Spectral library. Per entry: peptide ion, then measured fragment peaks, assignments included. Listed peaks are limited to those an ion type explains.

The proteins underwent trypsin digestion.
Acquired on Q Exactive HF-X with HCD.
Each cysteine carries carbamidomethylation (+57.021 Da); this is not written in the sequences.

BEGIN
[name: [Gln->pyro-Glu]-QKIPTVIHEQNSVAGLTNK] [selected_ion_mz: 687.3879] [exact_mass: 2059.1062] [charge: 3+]
ProductMz    Abundance    annotation
110.072      52           imm H
129.104      391          y_1-18
130.088      46           y_1-17
147.115      109          y_1
171.115      63           internal VA
185.168      78           internal VI-28
199.111      64           internal PT
201.126      49           internal TV
213.162      42           internal VI
222.127      182          b_2-18
240.138      727          b_2
258.146      38           y_5-17^2
261.160      106          y_2
272.163      37           internal GLT
280.170      65           internal PTV-18
298.181      110          internal PTV
325.229      162          a_3
335.213      356          b_3-18
353.223      845          b_3
362.208      125          y_3
411.267      70           internal IPTV
532.317      103          y_5
548.328      80           internal PTVIH
569.980      109          y_16^3
603.355      169          y_6
636.347      70           b_11^2
649.337      145          y_12^2
702.425      55           y_7
705.882      88           y_13^2
755.417      62           y_14^2
789.458      57           y_8
805.941      86           y_15^2
845.461      92           y_16-18^2
845.959      140          y_16-17^2
854.467      999          y_16^2
903.502      63           y_9
911.009      69           y_17^2
1031.564     57           y_10
1160.611     103          y_11
1297.672     112          y_12
END
Certainty: 99%